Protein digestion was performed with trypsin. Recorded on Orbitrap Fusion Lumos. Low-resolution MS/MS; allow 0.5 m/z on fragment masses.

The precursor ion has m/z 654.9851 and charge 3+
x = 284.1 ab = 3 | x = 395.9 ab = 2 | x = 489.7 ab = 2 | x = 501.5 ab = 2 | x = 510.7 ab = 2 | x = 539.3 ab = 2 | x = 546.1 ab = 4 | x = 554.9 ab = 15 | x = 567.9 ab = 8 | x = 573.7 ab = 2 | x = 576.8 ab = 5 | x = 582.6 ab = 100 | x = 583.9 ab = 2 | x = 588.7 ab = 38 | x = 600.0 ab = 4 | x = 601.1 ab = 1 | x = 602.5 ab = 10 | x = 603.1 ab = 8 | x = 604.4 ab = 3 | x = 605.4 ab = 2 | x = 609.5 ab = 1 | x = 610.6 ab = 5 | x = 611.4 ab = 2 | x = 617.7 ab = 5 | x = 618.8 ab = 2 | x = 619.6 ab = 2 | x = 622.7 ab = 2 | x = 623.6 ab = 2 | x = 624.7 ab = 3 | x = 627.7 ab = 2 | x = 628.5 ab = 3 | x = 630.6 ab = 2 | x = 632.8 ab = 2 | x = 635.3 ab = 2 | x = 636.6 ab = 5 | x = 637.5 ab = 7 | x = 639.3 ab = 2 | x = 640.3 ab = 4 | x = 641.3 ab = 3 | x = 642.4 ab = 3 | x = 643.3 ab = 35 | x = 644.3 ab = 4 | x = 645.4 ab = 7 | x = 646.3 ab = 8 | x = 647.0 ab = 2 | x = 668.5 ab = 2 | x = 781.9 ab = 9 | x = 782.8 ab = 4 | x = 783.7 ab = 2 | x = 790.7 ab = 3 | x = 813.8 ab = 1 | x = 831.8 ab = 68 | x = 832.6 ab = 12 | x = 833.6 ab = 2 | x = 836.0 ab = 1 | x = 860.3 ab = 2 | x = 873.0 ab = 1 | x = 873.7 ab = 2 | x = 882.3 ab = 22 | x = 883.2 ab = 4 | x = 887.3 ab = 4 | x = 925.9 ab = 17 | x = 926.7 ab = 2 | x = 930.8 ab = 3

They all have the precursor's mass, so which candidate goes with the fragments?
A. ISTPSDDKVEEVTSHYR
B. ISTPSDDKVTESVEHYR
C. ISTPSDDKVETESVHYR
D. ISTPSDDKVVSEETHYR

Answer: B (ISTPSDDKVTESVEHYR). Compare the matched b and y ions: 8 for A, 12 for B, 10 for C and 9 for D.

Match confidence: almost certain
Matched peaks: 284.1 b3-H2O, 510.7 y8²⁺, 554.9 y14³⁺, 588.7 y15³⁺, 604.4 y4, 831.8 y14²⁺, 882.3 y15²⁺, 925.9 y16²⁺